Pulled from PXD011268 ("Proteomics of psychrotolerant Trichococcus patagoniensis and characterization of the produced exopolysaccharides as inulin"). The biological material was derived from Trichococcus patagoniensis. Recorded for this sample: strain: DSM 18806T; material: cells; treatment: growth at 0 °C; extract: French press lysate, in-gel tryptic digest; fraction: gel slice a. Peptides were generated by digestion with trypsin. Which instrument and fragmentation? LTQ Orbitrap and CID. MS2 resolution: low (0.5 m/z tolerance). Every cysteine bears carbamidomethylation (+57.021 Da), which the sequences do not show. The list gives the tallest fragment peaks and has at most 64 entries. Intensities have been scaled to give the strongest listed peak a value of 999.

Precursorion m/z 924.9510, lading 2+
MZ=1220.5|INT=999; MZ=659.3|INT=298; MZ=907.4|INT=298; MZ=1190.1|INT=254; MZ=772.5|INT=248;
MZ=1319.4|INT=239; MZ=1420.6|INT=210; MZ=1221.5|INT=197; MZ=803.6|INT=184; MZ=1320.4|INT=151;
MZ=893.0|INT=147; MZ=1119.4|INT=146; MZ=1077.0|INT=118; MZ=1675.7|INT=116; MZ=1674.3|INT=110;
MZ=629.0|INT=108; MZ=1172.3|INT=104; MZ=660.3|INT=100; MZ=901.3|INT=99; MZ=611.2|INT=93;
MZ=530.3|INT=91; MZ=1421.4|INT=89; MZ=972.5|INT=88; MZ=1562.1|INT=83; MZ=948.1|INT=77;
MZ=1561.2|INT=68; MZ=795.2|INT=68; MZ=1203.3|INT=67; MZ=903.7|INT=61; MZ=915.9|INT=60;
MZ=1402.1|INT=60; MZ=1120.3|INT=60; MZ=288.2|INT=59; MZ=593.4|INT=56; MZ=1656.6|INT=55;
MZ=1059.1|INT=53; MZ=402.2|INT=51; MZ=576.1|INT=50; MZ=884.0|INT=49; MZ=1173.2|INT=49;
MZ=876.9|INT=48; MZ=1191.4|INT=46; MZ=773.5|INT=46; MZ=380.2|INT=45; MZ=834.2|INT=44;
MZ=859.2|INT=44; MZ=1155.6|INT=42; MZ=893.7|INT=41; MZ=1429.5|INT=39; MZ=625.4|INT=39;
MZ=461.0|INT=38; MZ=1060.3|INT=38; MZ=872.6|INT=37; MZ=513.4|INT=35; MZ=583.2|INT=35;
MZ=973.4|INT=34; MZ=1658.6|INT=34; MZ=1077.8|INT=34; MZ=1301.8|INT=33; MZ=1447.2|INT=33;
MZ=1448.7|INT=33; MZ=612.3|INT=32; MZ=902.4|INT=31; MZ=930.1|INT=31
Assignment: DQGQTVTM(ox)AEIEQNIR
Confidence: 99%
Mods: oxidation on M8 | Elemental formula: C74H125N23O30S | Precursor mass error: +10.3 ppm | Share of listed intensity explained: 62% | Backbone bonds with an ion: 11 of 15 | Observed mass: 1847.887 Da
Fragment matches: 288.2 y2, 402.2 y3, 530.3 y4, 611.2 b6-H2O, 629.0 b6, 659.3 y5, 660.3 y5 M+1, 772.5 y6, 773.5 y6 M+1, 803.6 y14++, 859.2 b8-H2O, 901.3 y7, 902.4 y7 M+1, 915.9 p-H2O++, 930.1 b9-H2O, 948.1 b9, 972.5 y8, 973.4 y8 M+1, 1119.4 y9, 1120.3 y9 M+1, 1172.3 b11-H2O, 1173.2 b11-H2O M+1, 1203.3 y10-NH3, 1220.5 y10, 1221.5 y10 M+1, 1319.4 b12 or y11, 1420.6 y12, 1421.4 y12 M+1, 1429.5 b13-H2O, 1656.6 b15-H2O